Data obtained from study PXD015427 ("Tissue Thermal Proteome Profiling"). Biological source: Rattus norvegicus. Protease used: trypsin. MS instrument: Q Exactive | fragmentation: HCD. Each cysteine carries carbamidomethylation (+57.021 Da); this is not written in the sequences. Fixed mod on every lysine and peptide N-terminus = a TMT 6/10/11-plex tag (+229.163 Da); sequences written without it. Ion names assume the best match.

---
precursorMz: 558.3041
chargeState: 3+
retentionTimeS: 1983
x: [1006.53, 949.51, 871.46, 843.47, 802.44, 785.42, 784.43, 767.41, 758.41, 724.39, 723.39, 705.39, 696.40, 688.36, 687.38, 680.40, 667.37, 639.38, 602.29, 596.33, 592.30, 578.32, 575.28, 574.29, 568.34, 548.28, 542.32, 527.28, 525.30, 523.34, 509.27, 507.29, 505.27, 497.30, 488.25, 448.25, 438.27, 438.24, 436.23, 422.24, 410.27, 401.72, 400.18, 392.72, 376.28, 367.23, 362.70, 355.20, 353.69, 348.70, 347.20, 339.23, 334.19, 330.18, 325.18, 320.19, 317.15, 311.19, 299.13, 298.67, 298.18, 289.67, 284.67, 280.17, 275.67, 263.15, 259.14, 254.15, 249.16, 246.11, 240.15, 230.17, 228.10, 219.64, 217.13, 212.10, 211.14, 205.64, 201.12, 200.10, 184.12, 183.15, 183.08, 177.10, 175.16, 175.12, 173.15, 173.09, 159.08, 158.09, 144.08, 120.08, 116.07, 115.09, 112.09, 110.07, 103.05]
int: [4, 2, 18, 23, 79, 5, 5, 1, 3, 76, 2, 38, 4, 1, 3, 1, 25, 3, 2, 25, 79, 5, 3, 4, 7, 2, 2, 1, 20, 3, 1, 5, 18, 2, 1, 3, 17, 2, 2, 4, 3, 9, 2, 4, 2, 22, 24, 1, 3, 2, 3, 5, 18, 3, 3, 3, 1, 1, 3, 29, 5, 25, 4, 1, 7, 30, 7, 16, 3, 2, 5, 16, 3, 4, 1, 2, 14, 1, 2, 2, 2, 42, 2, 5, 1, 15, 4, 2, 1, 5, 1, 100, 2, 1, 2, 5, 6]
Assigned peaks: immonium H at 110.07; immonium R-NH3 at 112.09; immonium F at 120.08; y1-NH3 at 158.09; int(AS) at 159.08; int(TA) at 173.09; y1 at 175.12; int(PL-CO) at 183.15; b1++ at 184.12; int(AAG) at 200.10; int(LS) at 201.12; int(PL) at 211.14; b2++ at 219.64; int(SGT-H2O) at 228.10; whole tag at 230.17; int(SGT) at 246.11; b3-H2O++ at 254.15; y2-NH3 at 259.14; b3++ at 263.15; int(PLS-H2O) at 280.17; b4-H2O++ at 289.67; int(PLS) at 298.18; b4++ at 298.67; int(SGTA) at 317.15; b5-H2O++ at 325.18; y3-NH3 at 330.18; b5++ at 334.19; a1 at 339.23; y3 at 347.20; b6-H2O++ at 353.69; int(PLSG) at 355.20; b6++ at 362.70; b1 at 367.23; y8-H2O++ at 392.72; y8++ at 401.72; a2 at 410.27; b7++ at 436.23; b2 at 438.27; y4 at 448.25; y5-NH3 at 488.25; a3 at 497.30; y5 at 505.27; b3-H2O at 507.29; b3 at 525.30; int(PLSGTA) at 527.28; a4 at 568.34; y6-H2O at 574.29; y6-NH3 at 575.28; b4-H2O at 578.32; y6 at 592.30; b4 at 596.33; a5 at 639.38; b5 at 667.37; y7-H2O at 687.38; y7-NH3 at 688.36; a6 at 696.40; y7 at 705.39; b6 at 724.39; y8-H2O at 784.43; y8-NH3 at 785.42; y8 at 802.44; a7 at 843.47; b7 at 871.46; y9 at 949.51; y10 at 1006.53
Best hit: HASAAGFPLSGTATR
Conf.: 99%
Also possible: -
Formula: C70[13C]4H118N21[15N]O22 | Theoretical neutral mass: 1671.8896 Da | Precursor mass error: +0.5 ppm | Cleavages seen: 13 of 14 | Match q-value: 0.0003 | Observed mass: 1671.890 Da